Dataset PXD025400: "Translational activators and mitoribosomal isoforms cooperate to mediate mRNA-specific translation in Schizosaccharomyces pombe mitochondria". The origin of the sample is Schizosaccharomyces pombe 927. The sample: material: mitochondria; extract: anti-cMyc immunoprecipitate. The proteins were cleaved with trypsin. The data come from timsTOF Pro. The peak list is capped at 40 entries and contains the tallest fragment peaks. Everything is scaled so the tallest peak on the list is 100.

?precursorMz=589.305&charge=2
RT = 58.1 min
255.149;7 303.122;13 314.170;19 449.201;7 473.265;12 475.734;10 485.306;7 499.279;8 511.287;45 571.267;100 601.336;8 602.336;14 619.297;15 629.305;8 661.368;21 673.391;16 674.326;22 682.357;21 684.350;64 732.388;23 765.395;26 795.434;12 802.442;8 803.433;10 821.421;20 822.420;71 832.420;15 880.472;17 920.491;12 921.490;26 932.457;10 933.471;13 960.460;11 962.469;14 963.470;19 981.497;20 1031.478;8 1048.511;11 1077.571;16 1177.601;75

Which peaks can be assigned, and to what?
y8(2+) at 475.734, b5 at 571.267, b6 +L at 684.350, b8 +FE at 960.460, b9 +A at 1031.478, y8-H2O at 932.457, parent at 1177.601

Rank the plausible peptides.
RAPMDLFEAK
Posterior probability: 99%

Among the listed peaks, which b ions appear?
b5, b6, b8 and b9.

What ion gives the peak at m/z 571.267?
Ion: b5. m/z: 571.267. Corresponds to the first 5 residues (RAPMD), charge 1+.